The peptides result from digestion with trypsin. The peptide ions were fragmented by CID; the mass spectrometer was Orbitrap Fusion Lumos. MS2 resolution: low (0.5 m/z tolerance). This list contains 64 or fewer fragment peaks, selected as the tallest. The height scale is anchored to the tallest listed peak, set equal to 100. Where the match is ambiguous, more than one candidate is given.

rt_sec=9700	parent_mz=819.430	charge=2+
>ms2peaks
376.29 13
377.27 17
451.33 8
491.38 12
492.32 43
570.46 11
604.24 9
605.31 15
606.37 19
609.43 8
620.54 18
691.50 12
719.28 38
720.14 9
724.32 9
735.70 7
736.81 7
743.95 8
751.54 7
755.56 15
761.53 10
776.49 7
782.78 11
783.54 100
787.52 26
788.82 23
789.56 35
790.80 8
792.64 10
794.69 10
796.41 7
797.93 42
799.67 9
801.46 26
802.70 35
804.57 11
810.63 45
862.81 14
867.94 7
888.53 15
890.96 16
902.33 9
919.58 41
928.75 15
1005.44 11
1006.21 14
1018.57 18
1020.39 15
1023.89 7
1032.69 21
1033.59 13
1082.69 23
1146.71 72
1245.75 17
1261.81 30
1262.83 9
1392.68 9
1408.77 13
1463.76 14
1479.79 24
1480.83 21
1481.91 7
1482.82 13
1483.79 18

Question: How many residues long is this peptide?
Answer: Residue count: 11.

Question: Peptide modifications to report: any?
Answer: Yes. Modification(s): a TMT 6/10/11-plex tag on the N-terminus.

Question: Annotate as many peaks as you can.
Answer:
| m/z | ion |
|---|---|
| 376.29 | y3-NH3+ |
| 377.27 | b1+ |
| 451.33 | y7-H2O++ |
| 492.32 | b2+ |
| 620.54 | b3+ |
| 691.50 | a4+ |
| 719.28 | y5+ or b4+ |
| 801.46 | y6-NH3+ |
| 810.63 | p-H2O++ |
| 919.58 | y7+ |
| 1018.57 | y8+ |
| 1082.69 | b7+ |
| 1146.71 | y9+ |
| 1245.75 | b8+ |
| 1261.81 | y10+ |
| 1262.83 | y10+ M+1 |
| 1392.68 | b9+ |
| 1463.76 | b10+ |

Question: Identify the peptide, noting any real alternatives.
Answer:
1. [+229.1629]-FDQVTVYYFAR (confidence 0.99)